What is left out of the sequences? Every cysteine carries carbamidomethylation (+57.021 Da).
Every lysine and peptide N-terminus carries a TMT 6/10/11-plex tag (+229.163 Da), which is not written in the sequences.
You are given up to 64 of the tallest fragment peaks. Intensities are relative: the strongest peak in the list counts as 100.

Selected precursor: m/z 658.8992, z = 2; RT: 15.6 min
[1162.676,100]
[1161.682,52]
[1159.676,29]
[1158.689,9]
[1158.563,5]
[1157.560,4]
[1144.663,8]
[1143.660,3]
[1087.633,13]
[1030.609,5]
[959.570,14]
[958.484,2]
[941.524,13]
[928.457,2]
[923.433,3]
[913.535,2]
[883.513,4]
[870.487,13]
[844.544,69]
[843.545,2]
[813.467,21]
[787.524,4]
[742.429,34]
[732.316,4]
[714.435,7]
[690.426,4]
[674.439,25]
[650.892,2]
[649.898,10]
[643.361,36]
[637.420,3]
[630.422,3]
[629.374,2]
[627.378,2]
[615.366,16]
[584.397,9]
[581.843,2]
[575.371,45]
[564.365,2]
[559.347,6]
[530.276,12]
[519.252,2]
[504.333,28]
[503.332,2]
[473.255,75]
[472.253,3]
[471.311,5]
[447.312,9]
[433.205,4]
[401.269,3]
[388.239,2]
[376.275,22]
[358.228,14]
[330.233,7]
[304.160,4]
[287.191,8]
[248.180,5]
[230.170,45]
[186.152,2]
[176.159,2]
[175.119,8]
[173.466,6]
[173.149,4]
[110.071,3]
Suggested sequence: GADGLVAGAK, probability 99%
Monoisotopic mass: 1315.7865 Da
Error: -2.0 ppm
Matched intensity: 62%
Cleavages seen: 9 of 9
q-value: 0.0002
From protein: Sterol 24-C-methyltransferase (CTHT_0006340, G0RYD9)
Species: Chaetomium thermophilum
Precursor neutral mass: 1315.784 Da
Identified fragments: 376.275 -> y1+ | 447.312 -> y2+ | 504.333 -> y3+ | 575.371 -> y4+ | 674.439 -> y5+ | 787.524 -> y6+ | 844.544 -> y7+ | 959.570 -> y8+ | 1030.609 -> y9+ | 287.191 -> b1+ | 358.228 -> b2+ | 473.255 -> b3+ | 530.276 -> b4+ | 643.361 -> b5+ | 742.429 -> b6+ | 813.467 -> b7+ | 870.487 -> b8+ | 941.524 -> b9+ | 330.233 -> a2+ | 615.366 -> a5+ | 714.435 -> a6+ | 913.535 -> a9+ | 649.898 -> prec-H2O++ | 230.170 -> tag ion

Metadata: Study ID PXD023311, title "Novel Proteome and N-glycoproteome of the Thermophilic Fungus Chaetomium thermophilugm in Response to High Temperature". Sample source (organism): Thermochaetoides thermophila. Conditions of this sample: strain: CGMCC 3.17990; material: mycelium; medium: CCM medium; time: 3 days growth; temperature: 30, 50 and 55 °C mixed in one TMT set; fraction: 3. Protease for the digest: trypsin. Fragment spectra were generated by HCD and measured on Q Exactive Plus.